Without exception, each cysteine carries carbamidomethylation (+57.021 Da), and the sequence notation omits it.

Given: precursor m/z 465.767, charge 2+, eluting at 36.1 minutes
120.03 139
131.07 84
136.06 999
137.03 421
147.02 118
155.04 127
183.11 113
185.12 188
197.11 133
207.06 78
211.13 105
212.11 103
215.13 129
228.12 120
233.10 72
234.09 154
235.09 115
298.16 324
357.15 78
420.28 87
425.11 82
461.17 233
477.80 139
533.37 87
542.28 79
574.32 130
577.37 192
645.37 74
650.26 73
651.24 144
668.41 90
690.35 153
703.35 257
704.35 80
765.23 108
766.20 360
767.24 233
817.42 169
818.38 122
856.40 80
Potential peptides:
1. LNEIYIR(+10.01) (0.99)
Calculated monoisotopic mass: 929.5210 Da; Intensity explained: 41%; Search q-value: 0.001; Species: Saccharomyces cerevisiae
Fragment assignments:
- 185.12: y1
- 298.16: y2
- 461.17: y3
- 574.32: y4
- 703.35: y5
- 817.42: y6
- 228.12: b2
- 357.15: b3
- 211.13: b2-NH3
- 136.06: imm. Y
- 704.35: y5 13C

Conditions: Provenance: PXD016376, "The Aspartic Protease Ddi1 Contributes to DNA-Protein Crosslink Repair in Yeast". Sampled organism(s): Saccharomyces cerevisiae. The sample: material: chromatin fraction. Peptides were produced with trypsin as the protease. Run on Orbitrap Fusion, fragmented with HCD. Low-resolution MS/MS; allow 0.5 m/z on fragment masses.